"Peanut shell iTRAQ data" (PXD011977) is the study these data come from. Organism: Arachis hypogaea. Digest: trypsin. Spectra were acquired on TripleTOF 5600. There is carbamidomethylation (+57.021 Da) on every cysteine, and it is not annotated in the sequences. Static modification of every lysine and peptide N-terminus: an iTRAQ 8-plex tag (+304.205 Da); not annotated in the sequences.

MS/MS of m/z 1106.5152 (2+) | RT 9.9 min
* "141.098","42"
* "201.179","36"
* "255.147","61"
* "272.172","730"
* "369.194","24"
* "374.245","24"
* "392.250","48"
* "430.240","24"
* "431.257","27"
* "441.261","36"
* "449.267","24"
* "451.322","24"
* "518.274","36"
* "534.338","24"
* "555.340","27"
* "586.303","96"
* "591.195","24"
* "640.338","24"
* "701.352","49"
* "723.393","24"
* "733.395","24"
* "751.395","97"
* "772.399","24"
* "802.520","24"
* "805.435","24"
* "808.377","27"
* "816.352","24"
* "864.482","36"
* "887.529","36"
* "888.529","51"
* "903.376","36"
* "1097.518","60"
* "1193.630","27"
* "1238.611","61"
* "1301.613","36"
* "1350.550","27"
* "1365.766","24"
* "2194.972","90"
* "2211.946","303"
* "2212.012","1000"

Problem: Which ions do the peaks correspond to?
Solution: y_2 +PR = 272.172 | y_5 +AQD = 586.303 | y_7 +DD = 816.352 | y_8 +S = 903.376 | b_1 +S = 392.250 | b_2 +G = 449.267 | b_5 +SSQ = 751.395 | b_6 +L = 864.482 | b_9 +NEM = 1238.611 | y_2-NH3 = 255.147 | y_3-H2O = 369.194 | b_2-H2O = 431.257 | b_5-H2O = 733.395 | precursor-H2O^2 = 1097.518

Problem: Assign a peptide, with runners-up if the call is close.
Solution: SGSSQLNEMASDDAQDPR (99%)